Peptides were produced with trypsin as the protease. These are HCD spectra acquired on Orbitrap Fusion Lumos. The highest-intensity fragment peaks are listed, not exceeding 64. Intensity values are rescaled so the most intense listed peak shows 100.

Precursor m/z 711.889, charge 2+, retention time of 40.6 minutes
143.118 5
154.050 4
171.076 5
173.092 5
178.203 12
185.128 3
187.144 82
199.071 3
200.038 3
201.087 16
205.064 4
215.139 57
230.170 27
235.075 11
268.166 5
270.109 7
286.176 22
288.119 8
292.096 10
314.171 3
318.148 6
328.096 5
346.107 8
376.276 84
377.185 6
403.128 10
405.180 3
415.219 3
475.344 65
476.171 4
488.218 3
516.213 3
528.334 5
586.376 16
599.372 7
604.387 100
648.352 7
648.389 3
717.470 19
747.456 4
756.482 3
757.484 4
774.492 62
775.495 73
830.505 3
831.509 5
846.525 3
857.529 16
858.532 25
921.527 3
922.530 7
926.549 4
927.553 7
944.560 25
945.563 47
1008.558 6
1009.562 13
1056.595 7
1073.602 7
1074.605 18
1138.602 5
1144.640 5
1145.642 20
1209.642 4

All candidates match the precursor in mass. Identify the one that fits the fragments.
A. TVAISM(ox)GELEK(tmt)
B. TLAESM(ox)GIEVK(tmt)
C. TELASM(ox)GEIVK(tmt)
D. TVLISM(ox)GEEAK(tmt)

Select B (TLAESM(ox)GIEVK(tmt)).

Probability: 0.99
Fragment assignments: AE-CO internal 173.092, LA internal 185.128, a2 187.144, AE internal 201.087, M(ox)G internal 205.064, b2 215.139, tag ion 230.170, SM(ox) internal 235.075, b3-H2O 268.166, AES-H2O internal 270.109, b3 286.176, AES internal 288.119, SM(ox)G internal 292.096, LAE internal 314.171, M(ox)GI internal 318.148, y1 376.276, SM(ox)GI internal 405.180, b4 415.219, y2 475.344, y3-H2O 586.376, y3 604.387, y4 717.470, y5-H2O 756.482, y5 774.492, y6-CH4SO 857.529, y6 921.527, y7-CH4SO 944.560, y7 1008.558, y8-CH4SO 1073.602, y9-CH4SO 1144.640